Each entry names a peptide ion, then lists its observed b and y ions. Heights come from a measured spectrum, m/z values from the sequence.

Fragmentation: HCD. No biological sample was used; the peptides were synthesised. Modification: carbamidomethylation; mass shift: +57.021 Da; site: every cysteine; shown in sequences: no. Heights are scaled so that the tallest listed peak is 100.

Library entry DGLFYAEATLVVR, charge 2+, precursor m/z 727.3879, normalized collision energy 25
173.0557/1 [b2],
175.1190/6 [y1],
274.1874/8 [y2],
286.1397/70 [b3],
373.2558/10 [y3],
433.2082/22 [b4],
486.3398/8 [y4],
511.2875/2 [y9²⁺],
584.8217/11 [y10²⁺],
587.3875/17 [y5],
596.2715/13 [b5],
658.4246/29 [y6],
667.3086/8 [b6],
787.4672/48 [y7],
796.3512/4 [b7],
858.5043/95 [y8],
867.3883/3 [b8],
968.4360/2 [b9],
1021.5677/100 [y9],
1168.6361/41 [y10],
1180.5885/1 [b11]

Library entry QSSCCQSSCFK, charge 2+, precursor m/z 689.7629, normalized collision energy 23
147.1128/31 [y1],
216.0979/44 [b2],
294.1812/27 [y2],
303.1299/19 [b3],
454.2119/33 [y3],
458.6862/5 [y7²⁺],
463.1606/16 [b4],
538.7015/42 [y8²⁺],
541.2439/57 [y4],
582.2175/48 [y9²⁺],
623.1912/11 [b5],
625.7336/9 [y10²⁺],
628.2759/100 [y5],
756.3345/46 [y6],
916.3652/64 [y7],
1076.3958/23 [y8],
1163.4279/46 [y9],
1232.4130/7 [b10],
1250.4598/8 [y10]

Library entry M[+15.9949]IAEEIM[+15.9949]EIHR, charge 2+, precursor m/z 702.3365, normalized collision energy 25
175.1190/25 [y1],
261.1267/49 [b2],
312.1779/28 [y2],
332.1638/46 [b3],
425.2619/11 [y3],
461.2065/17 [b4],
536.7582/5 [y8²⁺],
554.3045/10 [y4],
572.2768/38 [y9²⁺],
590.2490/17 [b5],
628.8188/3 [y10²⁺],
701.3399/27 [y5],
703.3331/9 [b6],
814.4240/22 [y6],
943.4666/38 [y7],
979.4111/5 [b8],
1072.5092/51 [y8],
1092.4951/8 [b9],
1143.5463/100 [y9],
1229.5541/10 [b10],
1256.6304/6 [y10]

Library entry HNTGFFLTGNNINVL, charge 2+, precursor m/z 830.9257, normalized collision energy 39
132.1019/23 [y1],
231.1703/17 [y2],
252.1091/100 [b2],
353.1568/15 [b3],
409.2032/4 [b7²⁺],
410.1783/18 [b4],
459.7271/7 [b8²⁺],
545.2593/7 [b10²⁺],
557.2466/56 [b5],
602.2807/15 [b11²⁺],
704.3151/78 [b6],
817.3992/51 [b7],
918.4468/17 [b8],
975.4683/11 [b9],
1089.5112/18 [b10],
1203.5542/26 [b11]

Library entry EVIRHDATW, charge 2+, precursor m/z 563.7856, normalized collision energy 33
205.0972/100 [y1],
229.1183/21 [b2],
306.1448/84 [y2],
375.6983/77 [b6²⁺],
377.1819/4 [y3],
411.2169/100 [b7²⁺],
449.7301/4 [y7²⁺],
461.7407/40 [b8²⁺],
498.3035/28 [b4],
629.2678/8 [y5],
635.3624/20 [b5],
750.3893/96 [b6],
785.3689/28 [y6],
821.4265/82 [b7],
898.4530/46 [y7],
922.4741/57 [b8]

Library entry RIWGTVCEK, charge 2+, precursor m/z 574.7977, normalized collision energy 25
147.1128/61 [y1],
270.1924/14 [b2],
276.1554/34 [y2],
357.2083/5 [b6²⁺],
436.1860/50 [y3],
437.2236/5 [b7²⁺],
456.2718/15 [b3],
513.2932/7 [b4],
535.2545/13 [y4],
614.3409/27 [b5],
693.3236/5 [y6],
713.4093/81 [b6],
873.4399/61 [b7],
879.4029/13 [y7],
992.4870/15 [y8],
1002.4825/100 [b8]

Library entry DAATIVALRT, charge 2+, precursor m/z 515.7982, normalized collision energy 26
120.0655/2 [y1],
187.0713/39 [b2],
258.1085/29 [b3],
276.1666/9 [y2],
280.1818/1 [y5²⁺],
336.7238/4 [y6²⁺],
359.1561/32 [b4],
387.2476/3 [y7²⁺],
389.2507/14 [y3],
422.7662/2 [y8²⁺],
456.2691/4 [b9²⁺],
460.2878/41 [y4],
472.2402/9 [b5],
559.3562/100 [y5],
571.3086/4 [b6],
642.3457/2 [b7],
672.4403/46 [y6],
773.4880/36 [y7],
844.5251/15 [y8],
911.5309/2 [b9]

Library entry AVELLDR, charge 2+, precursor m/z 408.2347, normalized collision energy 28
171.1128/29 [b2],
175.1190/11 [y1],
258.6606/1 [y4²⁺],
290.1459/9 [y2],
300.1554/6 [b3],
323.1819/1 [y5²⁺],
372.7162/1 [y6²⁺],
403.2299/18 [y3],
413.2395/1 [b4],
516.3140/30 [y4],
645.3566/100 [y5],
744.4250/3 [y6]